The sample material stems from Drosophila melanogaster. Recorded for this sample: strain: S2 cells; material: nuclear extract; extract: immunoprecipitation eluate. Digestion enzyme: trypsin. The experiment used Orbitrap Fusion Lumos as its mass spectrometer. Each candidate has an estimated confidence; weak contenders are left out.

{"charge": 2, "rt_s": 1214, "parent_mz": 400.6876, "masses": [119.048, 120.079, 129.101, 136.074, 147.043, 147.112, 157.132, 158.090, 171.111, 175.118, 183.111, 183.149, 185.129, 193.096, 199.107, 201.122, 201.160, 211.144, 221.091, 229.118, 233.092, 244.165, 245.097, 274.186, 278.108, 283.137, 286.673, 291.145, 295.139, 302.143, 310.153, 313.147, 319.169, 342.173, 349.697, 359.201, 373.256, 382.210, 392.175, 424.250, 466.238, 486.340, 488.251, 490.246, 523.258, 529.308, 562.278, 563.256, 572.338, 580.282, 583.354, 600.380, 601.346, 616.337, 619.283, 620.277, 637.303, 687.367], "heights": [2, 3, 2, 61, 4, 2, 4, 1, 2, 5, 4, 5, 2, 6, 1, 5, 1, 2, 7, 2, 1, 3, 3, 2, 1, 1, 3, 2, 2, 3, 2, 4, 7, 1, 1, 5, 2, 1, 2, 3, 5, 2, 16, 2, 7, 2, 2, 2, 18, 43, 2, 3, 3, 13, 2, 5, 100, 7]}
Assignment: YGGGFGSR
Chance of being right: 0.99
Alternative assignments: none found
Precursor mass error: -0.8 ppm; Bond coverage: 6 of 7; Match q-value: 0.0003; Observed mass: 799.361 Da
Peak labels:
- 120.079: imm(F)
- 136.074: imm(Y)
- 158.090: y1-NH3
- 175.118: y1
- 193.096: a2
- 221.091: b2
- 278.108: b3
- 302.143: y3-NH3
- 310.153: y7-H2O^2+
- 319.169: y3
- 392.175: precursor-NH3^2+
- 466.238: y4
- 523.258: y5
- 563.256: y6-NH3
- 580.282: y6
- 619.283: y7-H2O
- 620.277: y7-NH3
- 637.303: y7